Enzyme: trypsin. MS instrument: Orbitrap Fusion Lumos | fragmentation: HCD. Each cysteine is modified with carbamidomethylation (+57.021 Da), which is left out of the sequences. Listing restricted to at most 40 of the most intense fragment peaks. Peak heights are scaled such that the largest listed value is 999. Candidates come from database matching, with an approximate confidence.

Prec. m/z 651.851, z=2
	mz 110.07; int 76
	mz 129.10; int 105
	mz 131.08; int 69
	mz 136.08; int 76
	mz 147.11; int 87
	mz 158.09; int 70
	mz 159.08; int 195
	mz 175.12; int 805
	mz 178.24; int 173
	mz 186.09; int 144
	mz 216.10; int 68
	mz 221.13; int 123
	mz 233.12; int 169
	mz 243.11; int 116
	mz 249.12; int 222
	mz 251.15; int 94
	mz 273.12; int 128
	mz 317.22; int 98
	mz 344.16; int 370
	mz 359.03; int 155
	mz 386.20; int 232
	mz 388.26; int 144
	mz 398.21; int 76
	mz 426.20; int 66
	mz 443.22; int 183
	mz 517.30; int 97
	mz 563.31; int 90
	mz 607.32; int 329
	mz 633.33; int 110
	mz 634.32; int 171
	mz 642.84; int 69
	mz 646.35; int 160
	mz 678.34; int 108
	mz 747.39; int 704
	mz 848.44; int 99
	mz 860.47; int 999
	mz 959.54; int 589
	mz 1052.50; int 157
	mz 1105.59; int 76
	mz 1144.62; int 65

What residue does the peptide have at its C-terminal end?
K, that is, lysine.

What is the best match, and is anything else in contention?
TGGQVITEEAGLK
Confidence: 99%

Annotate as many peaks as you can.
m/z 147.11: y1
m/z 317.22: y3
m/z 388.26: y4
m/z 517.30: y5
m/z 646.35: y6
m/z 747.39: y7
m/z 860.47: y8
m/z 959.54: y9
m/z 1144.62: y11
m/z 159.08: b2
m/z 216.10: b3
m/z 344.16: b4
m/z 443.22: b5
m/z 129.10: y1-H2O
m/z 426.20: b5-NH3
m/z 131.08: a2
m/z 642.84: precursor-H2O²⁺
m/z 158.09: int GQ-CO
m/z 186.09: int GQ
m/z 243.11: int GGQ